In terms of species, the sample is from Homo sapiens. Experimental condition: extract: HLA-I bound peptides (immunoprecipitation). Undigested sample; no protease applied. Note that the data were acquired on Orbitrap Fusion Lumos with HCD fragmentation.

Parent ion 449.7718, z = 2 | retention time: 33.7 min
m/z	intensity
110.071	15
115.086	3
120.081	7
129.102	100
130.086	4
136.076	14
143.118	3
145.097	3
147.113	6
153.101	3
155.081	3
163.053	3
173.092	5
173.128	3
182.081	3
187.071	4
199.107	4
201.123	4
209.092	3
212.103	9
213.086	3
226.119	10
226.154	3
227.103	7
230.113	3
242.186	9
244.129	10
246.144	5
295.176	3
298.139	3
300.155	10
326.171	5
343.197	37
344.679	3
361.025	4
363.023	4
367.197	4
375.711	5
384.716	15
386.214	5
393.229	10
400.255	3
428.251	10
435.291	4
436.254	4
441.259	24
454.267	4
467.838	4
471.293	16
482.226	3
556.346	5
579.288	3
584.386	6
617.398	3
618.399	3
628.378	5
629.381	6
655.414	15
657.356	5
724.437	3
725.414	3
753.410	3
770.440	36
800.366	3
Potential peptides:
  KDAIKPNL (99%)
Formula: C40H71N11O12
Matched intensity: 39%
Backbone bonds with an ion: 5 of 7
Ion assignments: 246.144 [y2]; 343.197 [y3]; 471.293 [y4]; 655.414 [y6]; 770.440 [y7]; 244.129 [b2]; 428.251 [b4]; 556.346 [b5]; 326.171 [y3-NH3]; 454.267 [y4-NH3]; 753.410 [y7-NH3]; 226.119 [b2-H2O]; 227.103 [b2-NH3]; 298.139 [b3-NH3]; 375.711 [b7-NH3++]; 400.255 [a4]; 441.259 [p-NH3++]; 300.155 [DAI internal]